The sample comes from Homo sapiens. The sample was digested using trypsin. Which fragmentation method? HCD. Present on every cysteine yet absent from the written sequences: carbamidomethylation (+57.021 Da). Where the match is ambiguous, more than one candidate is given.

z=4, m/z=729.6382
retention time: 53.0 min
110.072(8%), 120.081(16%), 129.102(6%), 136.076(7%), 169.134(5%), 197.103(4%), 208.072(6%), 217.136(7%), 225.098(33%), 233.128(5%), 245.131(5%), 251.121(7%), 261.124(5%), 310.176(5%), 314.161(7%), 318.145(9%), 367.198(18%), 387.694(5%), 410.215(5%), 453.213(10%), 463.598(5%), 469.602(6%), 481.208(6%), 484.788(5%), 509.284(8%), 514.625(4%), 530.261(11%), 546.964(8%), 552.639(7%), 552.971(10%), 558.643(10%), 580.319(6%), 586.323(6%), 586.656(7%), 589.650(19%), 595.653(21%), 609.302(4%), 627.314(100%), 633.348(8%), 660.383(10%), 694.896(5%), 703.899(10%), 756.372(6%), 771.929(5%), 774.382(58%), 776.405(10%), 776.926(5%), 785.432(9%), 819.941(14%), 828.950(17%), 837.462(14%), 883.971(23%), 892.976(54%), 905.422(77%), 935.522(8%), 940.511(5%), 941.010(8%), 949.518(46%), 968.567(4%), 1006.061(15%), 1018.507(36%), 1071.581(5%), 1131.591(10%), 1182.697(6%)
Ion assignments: 310.176 -> y2 +YK | 367.198 -> y3 +G | 530.261 -> y4 +Y | 627.314 -> y5 +P | 314.161 -> y5++ | 774.382 -> y6 +F | 387.694 -> y6++ | 905.422 -> y7 +M | 453.213 -> y7++ | 1018.507 -> y8 +L | 1131.591 -> y9 +L | 225.098 -> b2 +SH | 410.215 -> b4 +GK | 509.284 -> b5 +V | 968.567 -> b9 | 484.788 -> b9++ | 1182.697 -> b11 +TL | 660.383 -> b12++ +H | 703.899 -> b13++ +S | 469.602 -> b13+++ | 785.432 -> b14++ +Y | 828.950 -> b15++ +S | 552.971 -> b15+++ | 892.976 -> b16++ +Q | 595.653 -> b16+++ | 949.518 -> b17++ +L | 633.348 -> b17+++ | 1006.061 -> b18++ +L | 1071.581 -> b19++ +M | 129.102 -> y1-H2O | 694.896 -> b13-H2O++ | 819.941 -> b15-H2O++ | 883.971 -> b16-H2O++ | 940.511 -> b17-H2O++ | 941.010 -> b17-NH3++ | 197.103 -> a2 | 217.136 -> internal LM-CO | 233.128 -> internal PY-CO | 245.131 -> internal LM | 261.124 -> internal PY | 318.145 -> internal PYG | 481.208 -> internal PYGY | 110.072 -> Imm-H | 120.081 -> Imm-F | 136.076 -> Imm-Y
Plausible peptides:
1) SHGKVKAFITLHSYSQLLMFPYGYK, 99%
PTMs: none | Chemical formula: C139H207N33O34S | Error: +1.1 ppm | Intensity explained: 84% | Bond coverage: 17 of 24 | Source protein: Carboxypeptidase A2 (CPA2, P48052) | Residues: 295-319 | Residues the ladder does not order: S1-H2, G3-K4, K6-I9, T10-L11, Y24-K25